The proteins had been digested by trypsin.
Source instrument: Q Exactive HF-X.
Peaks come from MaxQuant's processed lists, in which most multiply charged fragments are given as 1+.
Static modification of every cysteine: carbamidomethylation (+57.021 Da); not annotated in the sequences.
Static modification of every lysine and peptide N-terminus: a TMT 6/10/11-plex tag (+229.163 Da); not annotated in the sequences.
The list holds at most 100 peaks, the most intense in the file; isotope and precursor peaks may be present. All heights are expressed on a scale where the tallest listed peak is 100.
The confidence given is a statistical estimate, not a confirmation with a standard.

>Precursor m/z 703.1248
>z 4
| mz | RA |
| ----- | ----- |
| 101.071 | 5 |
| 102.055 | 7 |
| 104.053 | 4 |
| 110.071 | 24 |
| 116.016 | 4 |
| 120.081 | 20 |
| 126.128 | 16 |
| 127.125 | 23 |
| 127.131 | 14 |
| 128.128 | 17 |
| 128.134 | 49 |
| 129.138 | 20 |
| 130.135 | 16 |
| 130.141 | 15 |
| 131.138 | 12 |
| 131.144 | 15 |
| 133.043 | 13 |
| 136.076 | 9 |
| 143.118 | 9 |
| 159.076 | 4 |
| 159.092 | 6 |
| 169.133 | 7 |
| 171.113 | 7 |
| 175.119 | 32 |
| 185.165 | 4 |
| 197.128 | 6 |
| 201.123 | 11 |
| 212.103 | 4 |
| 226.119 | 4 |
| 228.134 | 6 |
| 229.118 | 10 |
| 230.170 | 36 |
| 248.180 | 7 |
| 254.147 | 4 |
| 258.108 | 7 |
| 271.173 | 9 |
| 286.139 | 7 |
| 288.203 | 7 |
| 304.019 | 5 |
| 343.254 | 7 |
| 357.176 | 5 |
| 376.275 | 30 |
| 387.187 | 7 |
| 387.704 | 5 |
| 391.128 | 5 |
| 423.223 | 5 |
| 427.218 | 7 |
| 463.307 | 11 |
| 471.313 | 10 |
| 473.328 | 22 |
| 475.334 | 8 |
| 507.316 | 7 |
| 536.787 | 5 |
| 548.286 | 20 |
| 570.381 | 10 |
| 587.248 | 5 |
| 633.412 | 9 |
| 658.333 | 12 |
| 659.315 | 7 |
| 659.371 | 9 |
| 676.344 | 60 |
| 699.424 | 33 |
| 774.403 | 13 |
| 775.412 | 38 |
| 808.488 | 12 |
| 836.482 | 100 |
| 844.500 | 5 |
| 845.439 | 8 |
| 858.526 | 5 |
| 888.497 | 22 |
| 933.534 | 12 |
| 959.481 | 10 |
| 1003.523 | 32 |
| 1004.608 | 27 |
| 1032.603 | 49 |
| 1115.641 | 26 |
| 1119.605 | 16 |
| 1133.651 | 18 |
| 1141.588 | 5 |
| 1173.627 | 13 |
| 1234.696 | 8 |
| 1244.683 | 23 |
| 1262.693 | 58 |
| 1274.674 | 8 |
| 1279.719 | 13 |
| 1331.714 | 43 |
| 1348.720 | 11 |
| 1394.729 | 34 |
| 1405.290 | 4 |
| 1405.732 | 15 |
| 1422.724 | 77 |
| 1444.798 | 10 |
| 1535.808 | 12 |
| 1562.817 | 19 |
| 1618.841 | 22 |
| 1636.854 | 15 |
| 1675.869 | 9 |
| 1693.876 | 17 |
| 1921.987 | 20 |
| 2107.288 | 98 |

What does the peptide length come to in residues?
22 residues in total.

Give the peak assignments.
y1 +R (175.12); y2 +I (288.20); y4 +EM (548.29); y5 +Q (676.34); y6 +V (775.41); y7 +L (888.50); y8 +D (1003.52); y10 +GL (1173.63); y11 +T (1274.67); y13++ +CI (774.40); b1 +L (343.25); b2 +Q (471.31); b3 +V (570.38); b4 +E (699.42); b5 +H (836.48); b6 +P (933.53); b7 +V (1032.60); b8 +T (1133.65); b9 +E (1262.69); b10 +C (1422.72); b11 +I (1535.81); b12 +T (1636.85); b13 +G (1693.88); b15 +LD (1921.99); y2-NH3 (271.17); y5-H2O (658.33); y5-NH3 (659.32); b8-H2O (1115.64); b9-H2O (1244.68); b12-H2O (1618.84); b13-H2O (1675.87); a5 (808.49); a7 (1004.61); a9 (1234.70); a10 (1394.73); internal-GL-CO (143.12); internal-TG (159.08); internal-PV-CO (169.13); internal-GL (171.11); internal-PV (197.13); internal-VT (201.12); internal-QV (228.13); internal-VE (229.12); internal-QE (258.11); internal-GLD (286.14); internal-QVE (357.18); internal-TGLD (387.19); internal-TEC (391.13); internal-PVTE (427.22); internal-PVTEC (587.25); Imm-Q (101.07); Imm-E (102.06); Imm-M (104.05); Imm-H (110.07); Imm-C(cam) (133.04); whole tag (230.17); tag reporter (126.13); tag reporter (127.13); tag reporter (127.13); tag reporter (128.13); tag reporter (128.13); tag reporter (129.14); tag reporter (130.14); tag reporter (130.14); tag reporter (131.14); tag reporter (131.14)

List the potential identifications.
LQVEHPVTECITGLDLVQEMIR
Match confidence: 99%